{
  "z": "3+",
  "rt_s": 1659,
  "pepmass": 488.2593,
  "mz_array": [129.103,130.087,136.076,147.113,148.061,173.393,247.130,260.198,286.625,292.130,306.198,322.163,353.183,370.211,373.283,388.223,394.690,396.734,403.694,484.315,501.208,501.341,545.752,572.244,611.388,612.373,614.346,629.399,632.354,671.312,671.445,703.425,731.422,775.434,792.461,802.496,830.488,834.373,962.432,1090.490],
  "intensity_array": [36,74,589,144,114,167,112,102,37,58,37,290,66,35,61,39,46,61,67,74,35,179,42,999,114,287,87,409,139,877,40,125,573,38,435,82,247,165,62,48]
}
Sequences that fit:
1. ADRGGDVYQQLLK: 99%
Modified residues: none | Elemental formula: C63H103N19O21 | Calculated monoisotopic mass: 1461.7576 Da | Mass error: -1.0 ppm | Share of listed intensity explained: 67% | Cleavages seen: 7 of 12 | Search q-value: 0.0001 | Protein's organism: Ferrimicrobium acidiphilum | Cleavage: one end was not made by the enzyme | Order taken from the database: A1-D6
Fragment ions: 147.113 y1; 260.198 y2; 373.283 y3; 501.341 y4; 629.399 y5; 792.461 y6; 396.734 y6++; 572.244 b6; 286.625 b6++; 671.312 b7; 834.373 b8; 962.432 b9; 1090.490 b10; 545.752 b10++; 129.103 y1-H2O; 130.087 y1-NH3; 484.315 y4-NH3; 612.373 y5-NH3; 775.434 y6-NH3; 388.223 y6-NH3++; 292.130 internal-YQ; 370.211 internal-QQL; 136.076 Imm-Y

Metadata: The sample comes from Ferrimicrobium acidiphilum DSM 19497. Conditions of this sample: run type: fraction series; strain: DSM 19497; material: cells; fraction: basic reverse phase fraction 08. enzyme=trypsin. Fragmentation: HCD; instrument: Orbitrap Fusion.